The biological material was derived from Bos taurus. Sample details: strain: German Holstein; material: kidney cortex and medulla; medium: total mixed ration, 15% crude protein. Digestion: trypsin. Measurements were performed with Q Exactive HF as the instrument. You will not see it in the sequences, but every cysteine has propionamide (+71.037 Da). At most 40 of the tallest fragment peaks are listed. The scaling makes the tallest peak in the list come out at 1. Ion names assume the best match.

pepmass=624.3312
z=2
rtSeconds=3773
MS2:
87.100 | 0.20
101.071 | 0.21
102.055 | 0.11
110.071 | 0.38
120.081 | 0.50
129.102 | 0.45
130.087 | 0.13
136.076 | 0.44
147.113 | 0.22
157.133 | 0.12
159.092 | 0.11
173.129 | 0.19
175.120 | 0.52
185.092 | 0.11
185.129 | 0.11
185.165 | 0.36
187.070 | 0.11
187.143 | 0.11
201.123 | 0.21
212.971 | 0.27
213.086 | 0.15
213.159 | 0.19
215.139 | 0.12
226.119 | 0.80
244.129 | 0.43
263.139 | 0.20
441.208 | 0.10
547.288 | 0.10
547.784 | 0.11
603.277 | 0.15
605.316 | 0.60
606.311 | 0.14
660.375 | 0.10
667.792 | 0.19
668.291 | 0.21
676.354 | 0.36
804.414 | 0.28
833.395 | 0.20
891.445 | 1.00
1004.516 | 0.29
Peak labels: y1 (175.12) | y4 (605.32) | y5 (676.35) | y6 (804.41) | y7 (891.45) | b3 (244.13) | b3-H2O (226.12) | int. LS-CO (173.13) | int. VL-CO (185.17) | int. LS (201.12) | int. VL (213.16) | imm(Q) (101.07) | imm(F) (120.08) | imm(W) (159.09)
Possible peptides:
#1 GSVLSQAPWFR	confident
Elemental formula: C58H86N16O15 | Monoisotopic mass: 1246.6459 Da | Share of listed intensity explained: 54% | Neutral mass: 1246.648 Da | Order not fixed by the main ion series: G1-V3, P8-F10